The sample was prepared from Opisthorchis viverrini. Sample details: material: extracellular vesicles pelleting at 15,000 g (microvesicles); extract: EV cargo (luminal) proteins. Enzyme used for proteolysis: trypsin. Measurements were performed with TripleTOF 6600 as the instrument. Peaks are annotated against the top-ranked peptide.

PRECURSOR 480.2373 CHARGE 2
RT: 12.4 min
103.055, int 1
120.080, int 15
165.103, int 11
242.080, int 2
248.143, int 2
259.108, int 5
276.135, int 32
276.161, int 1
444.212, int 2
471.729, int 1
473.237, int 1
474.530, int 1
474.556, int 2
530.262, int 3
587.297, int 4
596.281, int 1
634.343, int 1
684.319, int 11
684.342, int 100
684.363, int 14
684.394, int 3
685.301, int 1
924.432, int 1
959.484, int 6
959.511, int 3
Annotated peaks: 473.237 y5+; 530.262 y6+ +G; 587.297 y7+ +G; 684.342 y8+ +P; 276.135 b2+ +FQ; 259.108 b2-NH3+; 248.143 a2+; 471.729 precursor-NH3++; 120.080 F immonium
Match: FQPGGPSGGR
Posterior probability: 90%
Modified residues: none
Formula: C41H62N14O13
Theoretical neutral mass: 958.4621 Da
Intensity explained: 72%
Bonds covered: 4 of 9
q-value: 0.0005
Neutral mass: 958.460 Da
Order not fixed by the main ion series: F1-Q2, P6-R10